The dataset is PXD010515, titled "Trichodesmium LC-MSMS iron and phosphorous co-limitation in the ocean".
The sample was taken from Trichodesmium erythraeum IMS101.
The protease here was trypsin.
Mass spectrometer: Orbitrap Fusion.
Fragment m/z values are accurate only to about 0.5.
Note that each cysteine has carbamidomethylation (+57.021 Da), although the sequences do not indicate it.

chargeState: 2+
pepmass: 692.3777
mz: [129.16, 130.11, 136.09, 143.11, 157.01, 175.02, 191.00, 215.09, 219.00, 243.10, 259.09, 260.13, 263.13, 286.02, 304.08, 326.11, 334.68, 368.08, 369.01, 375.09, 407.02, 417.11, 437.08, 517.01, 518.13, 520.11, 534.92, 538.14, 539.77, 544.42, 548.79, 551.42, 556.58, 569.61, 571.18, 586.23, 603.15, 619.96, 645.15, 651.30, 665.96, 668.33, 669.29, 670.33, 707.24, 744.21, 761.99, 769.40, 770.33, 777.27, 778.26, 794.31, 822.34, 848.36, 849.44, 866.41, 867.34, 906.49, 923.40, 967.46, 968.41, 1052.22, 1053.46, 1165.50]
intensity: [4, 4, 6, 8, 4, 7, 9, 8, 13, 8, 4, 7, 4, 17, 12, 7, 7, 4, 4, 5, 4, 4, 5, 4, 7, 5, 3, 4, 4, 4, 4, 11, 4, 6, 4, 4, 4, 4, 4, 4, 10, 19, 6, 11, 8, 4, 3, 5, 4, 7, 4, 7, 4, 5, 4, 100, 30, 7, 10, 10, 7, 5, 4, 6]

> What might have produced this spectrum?
SSELTPTPPLVSR
Est. probability: 0.99
Alternative assignments: none close

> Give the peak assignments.
866.41 y8, 867.34 y8 isotope, 668.33 y6, 286.02 b3-H2O, 304.08 b3, 967.46 y9, 518.13 b5, 334.68 y6++, 968.41 y9 isotope, 669.29 y6 isotope, 848.36 y8-H2O, 769.40 y7, 651.30 y6-NH3, 571.18 y5, 417.11 b4

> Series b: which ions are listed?
b3, b4 and b5.

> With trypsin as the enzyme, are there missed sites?
No.

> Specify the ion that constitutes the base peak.
At m/z 866.41: y8, corresponding to the last 8 residues (PTPPLVSR), charge 1+.

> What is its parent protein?
GTPase Obg (obg, Q10XA1), residues 337 to 349.